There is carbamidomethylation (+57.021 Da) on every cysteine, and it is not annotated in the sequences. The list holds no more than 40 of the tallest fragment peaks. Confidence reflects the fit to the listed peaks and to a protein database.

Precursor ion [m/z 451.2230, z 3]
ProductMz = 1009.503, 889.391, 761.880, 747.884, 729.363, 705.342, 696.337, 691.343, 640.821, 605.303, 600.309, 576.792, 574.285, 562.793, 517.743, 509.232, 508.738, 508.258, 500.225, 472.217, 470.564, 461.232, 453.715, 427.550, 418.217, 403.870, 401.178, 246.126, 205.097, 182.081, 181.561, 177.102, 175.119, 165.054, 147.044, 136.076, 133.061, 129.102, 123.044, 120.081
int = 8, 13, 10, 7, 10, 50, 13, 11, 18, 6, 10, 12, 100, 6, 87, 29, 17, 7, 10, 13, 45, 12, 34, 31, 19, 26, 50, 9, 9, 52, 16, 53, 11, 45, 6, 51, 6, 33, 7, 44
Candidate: GFIQCSERQAR, strong
PTMs: only the fixed ones; Elemental formula: C55H90N20O18S; Precursor error: +0.7 ppm; Bond coverage: 4 of 10; Source protein: Cold shock domain-containing protein E1 (CSDE1, O75534); Taxon: Homo sapiens; Termini: one end was not made by the enzyme; Order not fixed by the main ion series: G1-F2, C5-A10
Fragment assignments: 120.08: imm. F, 175.12: y1, 177.10: a2, 205.10: b2, 453.72: y7(2+), 508.74: y8-18(2+), 509.23: y8-17(2+), 517.74: y8(2+), 574.29: y9(2+), 729.36: y6-17, 889.39: y7-17

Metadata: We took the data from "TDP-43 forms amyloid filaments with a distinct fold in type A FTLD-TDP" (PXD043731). Taxonomy: Homo sapiens. Proteolysis: chymotrypsin. For these measurements the instrument was Orbitrap Eclipse and fragmentation was done by HCD.